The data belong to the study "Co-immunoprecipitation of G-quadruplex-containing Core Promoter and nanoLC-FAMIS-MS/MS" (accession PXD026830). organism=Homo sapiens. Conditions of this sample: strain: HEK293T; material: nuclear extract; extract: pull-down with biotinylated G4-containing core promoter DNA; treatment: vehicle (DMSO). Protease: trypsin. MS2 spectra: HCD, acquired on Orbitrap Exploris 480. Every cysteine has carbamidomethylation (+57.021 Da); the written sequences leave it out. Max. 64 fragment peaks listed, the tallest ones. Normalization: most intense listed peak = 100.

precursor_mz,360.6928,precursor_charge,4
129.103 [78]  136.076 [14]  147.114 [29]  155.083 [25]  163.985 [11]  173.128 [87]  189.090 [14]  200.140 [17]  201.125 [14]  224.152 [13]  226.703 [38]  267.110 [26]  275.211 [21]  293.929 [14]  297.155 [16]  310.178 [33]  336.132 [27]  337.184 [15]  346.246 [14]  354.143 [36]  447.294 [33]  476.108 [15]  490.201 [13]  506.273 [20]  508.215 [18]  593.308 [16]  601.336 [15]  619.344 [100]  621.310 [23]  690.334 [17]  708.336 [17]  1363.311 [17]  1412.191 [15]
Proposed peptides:
1. SEHPGLSIGDTAKK, probability 99%
Modifications: none | Cleavages seen: 9 of 13 | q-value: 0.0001 | Protein match: High mobility group protein B2 (HMGB2, P26583)
Peak labels:
129.103 y1-H2O
147.114 y1
155.083 internal-PG
173.128 internal-LS-CO
189.090 a2
200.140 internal-AK
201.125 internal-LS
224.152 y4^2+
267.110 internal-EH
275.211 y2
310.178 y6^2+
336.132 b3-H2O
346.246 y3
354.143 b3
447.294 y4
490.201 b5-H2O
508.215 b5
593.308 a6
601.336 y6-H2O
619.344 y6
621.310 b6
690.334 b7-H2O
708.336 b7